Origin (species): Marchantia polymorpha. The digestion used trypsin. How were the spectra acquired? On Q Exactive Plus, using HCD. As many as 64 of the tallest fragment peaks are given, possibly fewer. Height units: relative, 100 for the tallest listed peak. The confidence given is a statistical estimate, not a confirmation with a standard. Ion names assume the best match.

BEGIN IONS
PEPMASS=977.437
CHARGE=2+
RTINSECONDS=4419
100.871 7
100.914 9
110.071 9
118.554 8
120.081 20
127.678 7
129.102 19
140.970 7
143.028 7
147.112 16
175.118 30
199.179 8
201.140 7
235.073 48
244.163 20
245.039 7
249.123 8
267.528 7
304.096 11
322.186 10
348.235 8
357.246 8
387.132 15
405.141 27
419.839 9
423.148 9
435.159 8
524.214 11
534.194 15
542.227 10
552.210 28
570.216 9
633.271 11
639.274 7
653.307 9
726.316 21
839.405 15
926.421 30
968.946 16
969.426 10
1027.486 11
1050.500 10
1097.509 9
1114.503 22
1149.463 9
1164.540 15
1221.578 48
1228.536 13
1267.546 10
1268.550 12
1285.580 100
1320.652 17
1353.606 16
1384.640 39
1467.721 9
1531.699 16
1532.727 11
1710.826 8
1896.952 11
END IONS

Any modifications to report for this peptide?
Yes, the peptide bears oxidation on M1 and oxidation on M15.

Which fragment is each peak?
imm(F) 120.08 | y1 175.12 | b2 235.07 | internal-TF 249.12 | b3-18 304.10 | y2 322.19 | b4-18 405.14 | b4 423.15 | a5 542.23 | b5-18 552.21 | b5 570.22 | b7 726.32 | y6 839.41 | y7 926.42 | y8 1027.49 | y9-17 1097.51 | y9 1114.50 | b12-64 1164.54 | y11-64 1221.58 | b12 1228.54 | y11-18 1267.55 | y11-17 1268.55 | y11 1285.58 | y12-64 1320.65 | y12 1384.64 | y13-64 1467.72 | y13 1531.70

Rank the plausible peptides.
M(ox)SSTFVGNSTSIQEM(ox)FR (0.99)

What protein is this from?
Tubulin beta chain (AXG93_4009s1200, A0A176W2B6), residues 363 to 379.